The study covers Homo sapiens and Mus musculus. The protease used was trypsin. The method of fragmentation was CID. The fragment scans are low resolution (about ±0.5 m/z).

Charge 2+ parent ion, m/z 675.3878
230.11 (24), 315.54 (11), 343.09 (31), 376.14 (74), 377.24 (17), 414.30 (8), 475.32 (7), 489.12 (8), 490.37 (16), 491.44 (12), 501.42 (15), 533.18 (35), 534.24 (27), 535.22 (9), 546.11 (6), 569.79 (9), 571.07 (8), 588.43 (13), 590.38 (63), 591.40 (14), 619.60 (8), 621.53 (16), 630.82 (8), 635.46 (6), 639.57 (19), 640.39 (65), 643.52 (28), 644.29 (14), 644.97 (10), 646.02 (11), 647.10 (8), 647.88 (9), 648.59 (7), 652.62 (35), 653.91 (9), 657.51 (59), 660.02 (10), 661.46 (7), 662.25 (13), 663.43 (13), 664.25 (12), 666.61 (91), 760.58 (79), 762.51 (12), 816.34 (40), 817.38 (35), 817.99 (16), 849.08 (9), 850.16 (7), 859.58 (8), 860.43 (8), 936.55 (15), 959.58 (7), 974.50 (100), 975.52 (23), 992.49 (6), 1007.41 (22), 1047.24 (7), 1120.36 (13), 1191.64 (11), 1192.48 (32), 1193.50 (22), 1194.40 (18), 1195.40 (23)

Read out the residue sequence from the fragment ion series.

A neutral mass of 1348.761 Da follows from the precursor at m/z 675.3878 with charge 2+.

For the y series, read from the C-terminus and start from water plus a proton (19.018):
y1 376.14: +357.12 = K(+229.16)
y3 590.38: +214.24 = maybe D + V, or L/I + T; order not shown
y5 762.51: +172.13 = maybe A + T, or D + G; order not shown
y7 936.55: +174.04 = tentatively S + S
y8 1007.41: +70.86 = A
From the end of the y ladder to the whole peptide (MH+): 342.36 = L/I with the terminal +229.16

b series, read from the N-terminus, beginning at a proton (1.007):
b1 343.09: +342.08 = L/I with the terminal +229.16
b2 414.30: +71.21 = A
b3 501.42: +87.12 = S
b4 588.43: +87.01 = S
b6 760.58: +172.15 = maybe A + T, or D + G; order not shown
b7 859.58: +99.00 = V
b8 974.50: +114.92 = D
Last b -> MH+ - H2O (whole peptide): 357.26 = K(+229.16)

Combined: [TMT6plex]-LASS<gap 172.15>VDK[TMT6plex]. These steps give only the mass of each gap. I and L are not distinguished.

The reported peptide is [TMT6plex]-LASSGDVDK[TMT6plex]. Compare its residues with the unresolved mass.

172.15: GD, 172.048 by calculation
Peptide mass: 1348.760 Da (calculated).

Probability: 99%
Peaks accounted for: 376.14 y(1), 590.38 y(3), 762.51 y(5), 936.55 y(7), 1007.41 y(8), 343.09 b(1), 414.30 b(2), 501.42 b(3), 588.43 b(4), 760.58 b(6), 859.58 b(7), 974.50 b(8), 666.61 prec-H2O 2+, 377.24 y(1) isotope, 591.40 y(3) isotope, 975.52 b(8) isotope